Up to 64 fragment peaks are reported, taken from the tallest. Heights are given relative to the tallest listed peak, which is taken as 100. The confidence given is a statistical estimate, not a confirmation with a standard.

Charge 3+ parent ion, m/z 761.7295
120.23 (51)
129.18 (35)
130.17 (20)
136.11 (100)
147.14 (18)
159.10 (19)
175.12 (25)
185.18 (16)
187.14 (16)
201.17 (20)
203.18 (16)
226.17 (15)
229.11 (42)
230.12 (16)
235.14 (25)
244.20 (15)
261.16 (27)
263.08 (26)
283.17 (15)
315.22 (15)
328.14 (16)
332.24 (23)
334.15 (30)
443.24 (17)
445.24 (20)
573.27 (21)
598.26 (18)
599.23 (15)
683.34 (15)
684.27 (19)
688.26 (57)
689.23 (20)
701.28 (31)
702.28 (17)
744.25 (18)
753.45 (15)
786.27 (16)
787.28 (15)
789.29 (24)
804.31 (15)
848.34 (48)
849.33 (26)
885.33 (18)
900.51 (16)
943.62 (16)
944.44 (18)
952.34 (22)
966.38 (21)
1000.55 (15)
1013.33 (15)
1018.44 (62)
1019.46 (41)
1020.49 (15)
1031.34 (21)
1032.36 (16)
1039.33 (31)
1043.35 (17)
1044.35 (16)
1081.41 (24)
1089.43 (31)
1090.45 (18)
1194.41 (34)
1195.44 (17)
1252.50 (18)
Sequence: TTLDNATSVQYAGLFQQLANK, high
Molecular formula: C100H159N27O34; Bonds covered: 10 of 20; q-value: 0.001; Precursor neutral mass: 2282.167 Da; Order taken from the database: T1-S8, V9-Q10, G13-L14, L18-A19
Identified fragments: immonium Y (136.11); y9 (1018.44); y7 (848.34); y9 isotope (1019.46); b11 (1194.41); y10 (1089.43); y6 (701.28); y2 (261.16); y7 isotope (849.33); y5 (573.27); b10 (1031.34); y4 (445.24); y6-NH3 (684.27); b6-H2O or b11 2+ (598.26); y1 (147.14); y11 (1252.50); b9-H2O (885.33); y8-NH3 (944.44); y10 isotope (1090.45); b11 isotope (1195.44); y6 isotope (702.28); b10 isotope (1032.36); b8-H2O (786.27); b10-H2O (1013.33); b8 (804.31)

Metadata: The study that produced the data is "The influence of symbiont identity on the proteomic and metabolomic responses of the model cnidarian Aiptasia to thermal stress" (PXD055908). Source organism: Exaiptasia diaphana. Experimental condition: material: host tissue fraction (symbionts removed). The protein sample was treated with trypsin for digestion. Fragment spectra were generated by HCD and measured on Orbitrap Fusion Lumos. Fragment m/z values are accurate only to about 0.5.